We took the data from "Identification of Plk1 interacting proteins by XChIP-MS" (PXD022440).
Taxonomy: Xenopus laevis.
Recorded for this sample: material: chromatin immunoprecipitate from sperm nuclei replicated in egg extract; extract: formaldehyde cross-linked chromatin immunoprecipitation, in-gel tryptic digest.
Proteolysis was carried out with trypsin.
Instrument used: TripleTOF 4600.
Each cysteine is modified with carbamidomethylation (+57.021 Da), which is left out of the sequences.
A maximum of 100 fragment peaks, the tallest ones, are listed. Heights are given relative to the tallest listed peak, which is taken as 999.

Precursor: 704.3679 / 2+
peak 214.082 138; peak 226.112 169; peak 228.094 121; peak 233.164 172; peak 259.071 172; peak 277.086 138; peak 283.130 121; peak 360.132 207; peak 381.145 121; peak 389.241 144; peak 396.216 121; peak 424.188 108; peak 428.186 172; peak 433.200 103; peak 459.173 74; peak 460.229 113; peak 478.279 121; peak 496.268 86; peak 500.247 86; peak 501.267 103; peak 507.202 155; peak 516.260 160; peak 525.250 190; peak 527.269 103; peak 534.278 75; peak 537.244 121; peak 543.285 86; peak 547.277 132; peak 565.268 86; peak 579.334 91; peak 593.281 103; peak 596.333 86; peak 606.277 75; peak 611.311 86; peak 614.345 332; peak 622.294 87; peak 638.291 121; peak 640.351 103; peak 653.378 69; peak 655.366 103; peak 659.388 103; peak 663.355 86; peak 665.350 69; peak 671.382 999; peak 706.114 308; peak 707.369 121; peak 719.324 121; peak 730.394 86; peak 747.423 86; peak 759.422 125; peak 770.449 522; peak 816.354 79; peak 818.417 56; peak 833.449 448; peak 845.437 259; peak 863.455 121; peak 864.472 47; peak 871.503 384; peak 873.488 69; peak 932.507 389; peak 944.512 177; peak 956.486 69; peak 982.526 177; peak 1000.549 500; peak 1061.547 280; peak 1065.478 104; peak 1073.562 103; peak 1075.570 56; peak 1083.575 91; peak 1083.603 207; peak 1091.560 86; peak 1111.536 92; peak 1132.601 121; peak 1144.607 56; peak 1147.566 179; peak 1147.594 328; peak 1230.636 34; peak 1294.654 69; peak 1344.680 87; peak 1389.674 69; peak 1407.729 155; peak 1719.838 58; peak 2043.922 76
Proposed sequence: LFM[Oxidation]ETVGPQIEK
How sure: very strong
Lower-ranked matches: nothing close
Modified residues: oxidation on M3
Chemical formula: C63H102N14O20S
Theoretical neutral mass: 1406.7116 Da
Precursor mass error: +6.9 ppm
Matched intensity: 34%
Measured neutral mass: 1406.721 Da
Stretches of unproven order: P8-Q9, E11-K12
Peaks accounted for: {"a2": 233.164, "y3": 389.241, "b4": 537.244, "y5-H2O": 596.333, "y5": 614.345, "b5": 638.291, "y6-H2O": 653.378, "y6": 671.382, "y7": 770.449, "y8": 871.503, "y9-H2O": 982.526, "y9": 1000.549, "y10-CH4SO": 1083.575, "b10": 1132.601, "y10": 1147.566, "y11": 1294.654, "p": 1407.729}